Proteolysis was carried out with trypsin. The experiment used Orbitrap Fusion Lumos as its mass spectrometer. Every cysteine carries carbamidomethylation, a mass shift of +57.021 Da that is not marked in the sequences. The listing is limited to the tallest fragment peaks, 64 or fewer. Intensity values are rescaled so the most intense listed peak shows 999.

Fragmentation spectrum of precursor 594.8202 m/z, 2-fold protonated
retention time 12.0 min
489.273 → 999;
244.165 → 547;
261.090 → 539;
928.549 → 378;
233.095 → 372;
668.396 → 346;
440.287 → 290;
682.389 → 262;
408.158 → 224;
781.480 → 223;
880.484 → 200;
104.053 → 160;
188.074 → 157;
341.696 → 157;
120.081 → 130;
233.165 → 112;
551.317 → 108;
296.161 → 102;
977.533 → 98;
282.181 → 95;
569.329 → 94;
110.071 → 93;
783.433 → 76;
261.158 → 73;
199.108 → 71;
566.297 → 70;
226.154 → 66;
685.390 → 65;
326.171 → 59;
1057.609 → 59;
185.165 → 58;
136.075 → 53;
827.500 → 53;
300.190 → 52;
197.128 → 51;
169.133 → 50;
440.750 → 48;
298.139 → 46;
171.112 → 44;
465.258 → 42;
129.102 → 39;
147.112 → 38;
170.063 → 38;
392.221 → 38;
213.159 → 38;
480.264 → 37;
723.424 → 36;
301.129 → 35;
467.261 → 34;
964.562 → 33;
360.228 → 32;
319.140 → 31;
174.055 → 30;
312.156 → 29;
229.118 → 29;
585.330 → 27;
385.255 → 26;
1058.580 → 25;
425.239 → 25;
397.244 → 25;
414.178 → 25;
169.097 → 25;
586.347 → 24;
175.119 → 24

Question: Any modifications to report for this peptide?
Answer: No modification to report.

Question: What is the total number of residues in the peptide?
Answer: 10 residues long.

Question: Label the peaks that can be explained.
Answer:
| m/z | ion |
|---|---|
| 147.112 | y1 +K |
| 244.165 | y2 +P |
| 440.287 | y4 +PV |
| 569.329 | y5 +E |
| 668.396 | y6 +V |
| 781.480 | y7 +L |
| 928.549 | y8 +F |
| 261.090 | b2 +ME |
| 408.158 | b3 +F |
| 129.102 | y1-H2O |
| 226.154 | y2-H2O |
| 551.317 | y5-H2O |
| 233.095 | a2 |
| 169.133 | int(PV-CO) |
| 185.165 | int(LV-CO) |
| 197.128 | int(PV) |
| 213.159 | int(LV) |
| 229.118 | int(VE) |
| 233.165 | int(FL-CO) |
| 261.158 | int(FL) |
| 326.171 | int(VEP) |
| 360.228 | int(FLV) |
| 425.239 | int(VEPV) |
| 489.273 | int(EFLV) |
| 104.053 | M immonium |
| 120.081 | F immonium |

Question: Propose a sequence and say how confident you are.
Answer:
#1 MEFLVEPVPK	0.99

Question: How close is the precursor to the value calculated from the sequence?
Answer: The computed m/z is 594.8203; the error is therefore -0.2 ppm.

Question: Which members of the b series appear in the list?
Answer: b2 and b3.

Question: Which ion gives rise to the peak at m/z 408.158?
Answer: It is b3 at m/z 408.158: the first 3 residues (MEF), charge 1+.

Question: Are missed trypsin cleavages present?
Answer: No missed sites.